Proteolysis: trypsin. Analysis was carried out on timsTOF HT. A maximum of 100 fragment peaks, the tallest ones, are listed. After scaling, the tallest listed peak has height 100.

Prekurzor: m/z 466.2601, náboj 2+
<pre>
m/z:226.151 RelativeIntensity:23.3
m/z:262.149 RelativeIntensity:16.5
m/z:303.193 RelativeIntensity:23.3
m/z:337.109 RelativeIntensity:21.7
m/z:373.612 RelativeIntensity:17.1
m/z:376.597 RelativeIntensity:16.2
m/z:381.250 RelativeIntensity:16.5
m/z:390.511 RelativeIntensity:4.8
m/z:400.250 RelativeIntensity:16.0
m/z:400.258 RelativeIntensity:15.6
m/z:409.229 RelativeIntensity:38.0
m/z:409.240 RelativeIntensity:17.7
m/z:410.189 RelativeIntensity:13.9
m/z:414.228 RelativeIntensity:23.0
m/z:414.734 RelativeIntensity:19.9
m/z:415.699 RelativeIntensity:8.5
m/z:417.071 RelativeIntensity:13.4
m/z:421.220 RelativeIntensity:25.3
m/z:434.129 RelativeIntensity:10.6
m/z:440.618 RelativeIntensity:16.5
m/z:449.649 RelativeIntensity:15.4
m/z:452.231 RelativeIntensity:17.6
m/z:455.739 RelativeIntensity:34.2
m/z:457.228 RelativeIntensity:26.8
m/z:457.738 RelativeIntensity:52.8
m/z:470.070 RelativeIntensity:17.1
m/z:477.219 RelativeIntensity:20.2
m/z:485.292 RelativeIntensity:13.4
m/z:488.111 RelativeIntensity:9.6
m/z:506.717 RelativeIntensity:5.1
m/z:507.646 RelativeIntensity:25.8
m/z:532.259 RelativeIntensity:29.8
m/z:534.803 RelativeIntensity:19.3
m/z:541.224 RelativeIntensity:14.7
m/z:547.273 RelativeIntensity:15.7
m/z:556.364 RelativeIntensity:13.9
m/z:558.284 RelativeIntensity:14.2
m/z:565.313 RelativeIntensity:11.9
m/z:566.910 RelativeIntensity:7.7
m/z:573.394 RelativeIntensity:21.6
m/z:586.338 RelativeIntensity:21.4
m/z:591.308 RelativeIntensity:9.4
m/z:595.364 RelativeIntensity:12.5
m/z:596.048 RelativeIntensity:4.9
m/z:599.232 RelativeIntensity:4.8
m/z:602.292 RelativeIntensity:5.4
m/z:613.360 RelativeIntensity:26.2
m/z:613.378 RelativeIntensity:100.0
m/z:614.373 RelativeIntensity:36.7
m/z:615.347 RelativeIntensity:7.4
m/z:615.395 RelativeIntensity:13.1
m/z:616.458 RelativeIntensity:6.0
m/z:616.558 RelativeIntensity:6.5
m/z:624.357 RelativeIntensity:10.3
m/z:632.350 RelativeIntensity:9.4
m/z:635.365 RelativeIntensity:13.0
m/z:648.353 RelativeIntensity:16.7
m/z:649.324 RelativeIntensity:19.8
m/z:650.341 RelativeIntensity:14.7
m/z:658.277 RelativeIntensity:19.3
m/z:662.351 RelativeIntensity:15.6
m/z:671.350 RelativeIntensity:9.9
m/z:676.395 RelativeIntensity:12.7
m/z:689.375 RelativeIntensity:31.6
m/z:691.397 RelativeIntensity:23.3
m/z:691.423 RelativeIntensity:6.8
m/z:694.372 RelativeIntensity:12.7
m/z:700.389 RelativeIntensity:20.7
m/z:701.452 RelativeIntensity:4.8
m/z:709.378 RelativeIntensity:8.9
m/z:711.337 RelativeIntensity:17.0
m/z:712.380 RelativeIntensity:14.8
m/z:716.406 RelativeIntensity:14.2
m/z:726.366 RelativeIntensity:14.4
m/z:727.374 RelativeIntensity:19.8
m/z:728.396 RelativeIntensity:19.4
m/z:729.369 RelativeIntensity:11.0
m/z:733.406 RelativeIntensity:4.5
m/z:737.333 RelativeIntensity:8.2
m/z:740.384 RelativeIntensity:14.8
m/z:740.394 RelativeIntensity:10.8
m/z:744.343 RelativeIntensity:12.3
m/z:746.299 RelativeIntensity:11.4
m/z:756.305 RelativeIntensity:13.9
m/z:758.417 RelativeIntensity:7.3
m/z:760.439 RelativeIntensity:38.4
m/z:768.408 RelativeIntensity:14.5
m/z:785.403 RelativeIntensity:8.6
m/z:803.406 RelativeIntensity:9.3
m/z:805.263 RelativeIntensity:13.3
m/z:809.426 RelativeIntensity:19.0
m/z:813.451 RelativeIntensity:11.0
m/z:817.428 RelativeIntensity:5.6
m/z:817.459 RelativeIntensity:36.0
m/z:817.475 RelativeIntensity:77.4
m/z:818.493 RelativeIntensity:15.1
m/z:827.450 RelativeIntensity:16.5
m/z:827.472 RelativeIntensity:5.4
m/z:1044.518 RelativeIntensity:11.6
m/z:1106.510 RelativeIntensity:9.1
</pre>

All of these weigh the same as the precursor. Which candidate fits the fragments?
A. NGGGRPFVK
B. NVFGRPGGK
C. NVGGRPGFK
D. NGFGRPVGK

Selected: D, NGFGRPVGK.

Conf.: near certain
Fragment ions: 613.378 = y6; 817.475 = y8; 457.738 = parent-NH3++; 760.439 = y7; 532.259 = b5; 700.389 = a7; 728.396 = b7; 409.240 = y8++; 400.258 = y4; 556.364 = y5; 785.403 = b8